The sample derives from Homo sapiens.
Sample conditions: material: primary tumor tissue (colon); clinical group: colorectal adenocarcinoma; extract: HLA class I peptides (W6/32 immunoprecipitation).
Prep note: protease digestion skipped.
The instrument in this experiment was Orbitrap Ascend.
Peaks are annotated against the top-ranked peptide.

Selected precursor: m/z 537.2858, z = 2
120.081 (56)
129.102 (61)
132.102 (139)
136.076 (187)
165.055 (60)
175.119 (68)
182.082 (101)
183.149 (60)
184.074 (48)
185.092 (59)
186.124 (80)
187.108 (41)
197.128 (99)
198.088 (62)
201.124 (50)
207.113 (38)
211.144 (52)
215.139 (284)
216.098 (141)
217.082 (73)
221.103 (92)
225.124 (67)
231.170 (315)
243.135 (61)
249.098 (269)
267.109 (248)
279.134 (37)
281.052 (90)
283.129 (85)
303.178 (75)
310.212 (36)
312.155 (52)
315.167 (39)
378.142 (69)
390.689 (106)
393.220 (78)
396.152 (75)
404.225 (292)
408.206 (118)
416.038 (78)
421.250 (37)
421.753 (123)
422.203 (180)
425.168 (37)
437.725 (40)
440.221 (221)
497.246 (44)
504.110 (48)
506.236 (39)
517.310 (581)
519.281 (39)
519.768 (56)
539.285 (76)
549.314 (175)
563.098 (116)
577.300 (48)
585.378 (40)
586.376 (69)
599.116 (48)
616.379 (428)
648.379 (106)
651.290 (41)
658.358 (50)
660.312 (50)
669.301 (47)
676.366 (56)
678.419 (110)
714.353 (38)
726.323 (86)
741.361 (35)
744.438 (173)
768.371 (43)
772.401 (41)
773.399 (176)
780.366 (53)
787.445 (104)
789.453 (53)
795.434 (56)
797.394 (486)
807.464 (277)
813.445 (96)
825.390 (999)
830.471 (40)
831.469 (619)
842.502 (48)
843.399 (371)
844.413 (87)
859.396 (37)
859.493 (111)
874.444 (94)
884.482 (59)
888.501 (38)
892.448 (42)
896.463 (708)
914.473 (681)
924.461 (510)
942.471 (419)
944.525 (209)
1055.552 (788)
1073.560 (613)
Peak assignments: 132.102 -> y_1, 231.170 -> y_2, 678.419 -> y_6, 807.464 -> y_7, 944.525 -> y_8, 267.109 -> b_2, 396.152 -> b_3, 843.399 -> b_7, 422.203 -> b_7++, 942.471 -> b_8, 789.453 -> y_7-H2O, 249.098 -> b_2-H2O, 378.142 -> b_3-H2O, 506.236 -> b_4-H2O, 669.301 -> b_5-H2O, 726.323 -> b_6-H2O, 825.390 -> b_7-H2O, 924.461 -> b_8-H2O, 914.473 -> a_8, 1073.560 -> precursor, 136.076 -> imm. Y
Top candidate: EHEKYGVVI
P(correct): 99%
Mods: none; Formula: C49H76N12O15; Calculated monoisotopic mass: 1072.5553 Da; Matched intensity: 39%; Cleavages seen: 5 of 8; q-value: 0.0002; Stretches of unproven order: K4-V7